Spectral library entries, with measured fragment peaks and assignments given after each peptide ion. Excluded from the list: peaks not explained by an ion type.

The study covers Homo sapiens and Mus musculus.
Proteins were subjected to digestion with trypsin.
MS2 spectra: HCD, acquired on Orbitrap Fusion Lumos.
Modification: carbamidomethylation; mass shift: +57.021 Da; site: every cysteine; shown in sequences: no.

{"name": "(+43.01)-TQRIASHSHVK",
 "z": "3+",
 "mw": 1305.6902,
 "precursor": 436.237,
 "mzs": [145.062, 147.113, 429.221, 470.274, 522.262, 607.333, 613.337, 694.363, 700.374],
 "intensities": [246, 999, 378, 435, 387, 321, 348, 299, 512],
 "ann": ["b1", "y1", "b3", "y4", "b9-H2O++", "y5", "b5", "y6", "b6"]}
Chance of being right: 85%

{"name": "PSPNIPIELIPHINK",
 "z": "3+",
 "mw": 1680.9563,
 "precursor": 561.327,
 "mzs": [147.113, 157.097, 183.149, 185.092, 199.181, 211.144, 212.103, 227.175, 235.119, 243.134, 261.156, 304.680, 325.187, 340.187, 348.203, 374.240, 396.188, 412.220, 453.271, 462.249, 481.278, 499.966, 509.273, 511.299, 566.355, 587.354, 591.328, 606.327, 608.353, 664.367, 719.410, 721.436, 749.445, 768.428, 831.432, 834.521, 848.453, 944.516, 945.556, 961.538, 963.564, 1076.649, 1173.702],
 "intensities": [114, 114, 69, 106, 58, 60, 210, 26, 129, 37, 51, 148, 190, 176, 44, 78, 96, 44, 90, 31, 85, 43, 535, 81, 50, 119, 30, 72, 999, 66, 63, 126, 57, 49, 28, 120, 235, 29, 43, 127, 203, 53, 297],
 "ann": ["y1", "a2", "internal IP-CO", "b2", "internal LI-CO", "internal IP", "internal PN", "internal LI", "internal PH", "internal IE", "y2", "y5++", "internal PNI", "internal PIE", "internal IPH", "y3", "b4", "internal SPNI", "internal IPIE", "internal PHIN", "a5", "y13+++", "b5", "y4", "internal PIELI", "y10++", "y5-NH3", "b6", "y5", "internal PNIPIE", "b7", "y6", "y13++", "b14++", "b8-NH3", "y7", "b8", "b9-NH3", "y8-H2O", "b9", "y8", "y9", "y10"]}
Chance of being right: 99%

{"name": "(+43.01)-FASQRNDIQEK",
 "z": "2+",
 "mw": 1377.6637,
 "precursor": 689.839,
 "mzs": [147.113, 163.086, 191.081, 258.108, 258.145, 262.118, 276.155, 349.151, 386.204, 387.187, 404.214, 517.298, 559.284, 594.801, 632.322, 633.312, 681.325, 845.352, 862.378, 958.434, 975.461, 1075.522, 1086.500, 1100.526, 1103.519, 1117.557, 1171.568, 1188.589, 1204.565, 1215.547, 1232.561],
 "intensities": [331, 222, 238, 75, 397, 118, 471, 65, 195, 201, 242, 484, 71, 159, 95, 67, 790, 124, 999, 69, 717, 110, 100, 67, 736, 220, 71, 126, 166, 91, 563],
 "ann": ["y1", "a1", "b1", "internal QE", "y2-H2O", "b2", "y2", "b3", "y3-H2O", "y3-NH3", "y3", "y4", "y9++", "y10++", "y5", "b5", "p-NH3++", "b7-NH3", "b7", "b8-NH3", "b8", "a9", "b9-NH3", "y9-NH3", "b9", "y9", "y10-NH3", "y10", "a10", "b10-NH3", "b10"]}
Chance of being right: 90%

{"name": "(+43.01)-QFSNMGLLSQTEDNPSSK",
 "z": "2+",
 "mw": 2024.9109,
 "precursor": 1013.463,
 "mzs": [144.077, 147.113, 172.072, 234.145, 246.091, 302.114, 303.113, 319.141, 321.177, 331.140, 333.123, 349.151, 378.179, 388.162, 389.146, 390.144, 400.219, 406.173, 416.196, 418.230, 480.192, 502.205, 503.190, 503.230, 514.263, 515.248, 520.216, 532.273, 634.230, 647.300, 651.256, 690.268, 691.251, 708.278, 758.330, 776.343, 804.335, 821.361, 859.379, 877.390, 917.419, 934.446, 987.438, 988.423, 1005.448, 1074.470, 1075.457, 1092.480, 1187.554, 1188.541, 1205.564, 1318.647, 1357.659, 1358.642, 1375.669, 1506.709, 1603.726, 1620.752, 1690.756, 1707.784, 1837.819, 1854.849],
 "intensities": [93, 29, 310, 72, 27, 29, 25, 281, 56, 37, 18, 67, 18, 64, 41, 35, 43, 76, 21, 519, 40, 151, 49, 26, 24, 20, 102, 262, 107, 142, 399, 22, 167, 319, 23, 143, 57, 98, 23, 314, 22, 22, 62, 118, 172, 76, 47, 999, 79, 38, 671, 174, 67, 35, 729, 215, 20, 116, 27, 109, 23, 73],
 "ann": ["a1", "y1", "b1", "y2", "internal NM", "b2-NH3", "internal NMG", "b2", "y3", "internal FSN-H2O", "internal SNM", "internal FSN", "a3", "b3-H2O", "b3-NH3", "internal SNMG", "y4-H2O", "b3", "internal NMGL", "y4", "internal FSNM", "b4-H2O", "b4-NH3", "y9++", "y5-H2O", "y5-NH3", "b4", "y5", "b5-NH3", "y6", "b5", "b6-H2O", "b6-NH3", "b6", "y7-H2O", "y7", "b7-NH3", "b7", "y8-H2O", "y8", "b8-NH3", "b8", "y9-H2O", "y9-NH3", "y9", "y10-H2O", "y10-NH3", "y10", "y11-H2O", "y11-NH3", "y11", "y12", "y13-H2O", "y13-NH3", "y13", "y14", "y15-NH3", "y15", "y16-NH3", "y16", "y17-NH3", "y17"]}
Chance of being right: 90%

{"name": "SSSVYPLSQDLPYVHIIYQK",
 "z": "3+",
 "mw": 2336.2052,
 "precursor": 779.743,
 "mzs": [147.077, 147.113, 157.061, 159.113, 173.129, 175.072, 183.149, 187.108, 201.124, 211.144, 216.098, 233.129, 244.093, 257.161, 258.145, 261.124, 262.104, 275.172, 292.130, 298.177, 331.126, 332.161, 333.178, 343.162, 350.172, 361.173, 426.236, 438.236, 444.210, 496.242, 506.226, 524.237, 541.263, 551.320, 580.828, 610.336, 637.371, 654.347, 664.404, 723.420, 801.463, 802.433, 802.930, 858.972, 898.491, 898.989, 900.531, 907.497, 907.999, 980.520, 989.029, 989.530, 1063.591, 1160.647, 1273.732, 1388.757, 1516.819, 1603.847],
 "intensities": [58, 41, 42, 74, 63, 81, 132, 41, 43, 84, 47, 35, 396, 32, 46, 49, 72, 53, 33, 56, 97, 45, 94, 412, 36, 161, 57, 188, 43, 70, 76, 66, 204, 149, 65, 59, 47, 135, 77, 68, 173, 132, 155, 57, 35, 75, 49, 714, 999, 50, 343, 503, 40, 621, 136, 96, 40, 112],
 "ann": ["a2", "y1", "b2-H2O", "internal SV-CO", "internal LS-CO", "b2", "internal PL-CO", "internal SV", "internal LS", "internal PL", "internal SQ", "internal YP-CO", "b3-H2O", "y2-H2O", "y2-NH3", "internal YP", "b3", "y2", "internal YQ", "internal PLS", "internal SQD", "internal SVY-H2O", "a4", "b4-H2O", "internal SVY", "b4", "internal PLSQ", "y3", "internal LSQD", "a5", "b5-H2O", "b5", "internal PLSQD", "y4", "y9++", "internal PYVHI", "y10++", "internal PLSQDL", "y5", "internal PYVHII", "y6", "y13++", "y13++ isotope", "y14++", "y15-H2O++", "y15-NH3++", "y7", "y15++", "y15++ isotope", "y16-NH3++", "y16++", "y16++ isotope", "y8", "y9", "y10", "y11", "y12", "y13"]}
Chance of being right: 99%